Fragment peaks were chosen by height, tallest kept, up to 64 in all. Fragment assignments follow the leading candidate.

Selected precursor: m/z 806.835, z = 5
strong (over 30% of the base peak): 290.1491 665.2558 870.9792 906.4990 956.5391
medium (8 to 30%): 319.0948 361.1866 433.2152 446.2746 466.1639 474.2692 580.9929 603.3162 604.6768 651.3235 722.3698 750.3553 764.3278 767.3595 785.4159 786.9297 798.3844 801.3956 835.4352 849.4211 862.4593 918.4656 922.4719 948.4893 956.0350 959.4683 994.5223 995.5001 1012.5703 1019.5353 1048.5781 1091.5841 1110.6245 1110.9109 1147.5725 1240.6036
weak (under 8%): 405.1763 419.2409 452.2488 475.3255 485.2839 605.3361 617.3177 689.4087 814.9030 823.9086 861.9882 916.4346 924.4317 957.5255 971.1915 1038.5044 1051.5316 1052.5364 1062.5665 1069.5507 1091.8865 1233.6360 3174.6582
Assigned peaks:
ion	m/z
y4	475.3255
y6	689.4087
y14^2+	786.9297
y16^2+	870.9792
y16^3+	580.9929
y17^2+	906.4990
y17^3+	604.6768
y18^2+	956.0350
y19^2+	1012.5703
y28^3+	994.5223
y30^3+	1062.5665
y31^3+	1091.5841
b3	290.1491
b4	361.1866
b5	474.2692
y16-H2O^2+	861.9882
y16-NH3^2+	862.4593
b19-NH3^2+	916.4346
b20-H2O^2+	959.4683
b21-NH3^2+	995.5001
b22-H2O^2+	1051.5316
a5	446.2746
y18^2+ isotope	956.5391
Best match: AAFALGGLGSGFASNREELSALVAPAFAHTSQVLVDKSLK
Assignment confidence: very likely
Also possible: nothing close
Modifications: none
Molecular formula: C181H289N49O55
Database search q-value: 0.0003
From protein: Multifunctional protein CAD (CAD, P27708)
Position in protein: 556-595
Taxon: Homo sapiens
Precursor neutral mass: 4029.139 Da

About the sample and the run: Sample origin: Homo sapiens. Conditions of this sample: strain: HEK293; material: cell lysate; extract: GFP-Trap affinity pull-down. Peptides were generated by digestion with trypsin. Fragment spectra were generated by HCD and measured on Q Exactive HF-X.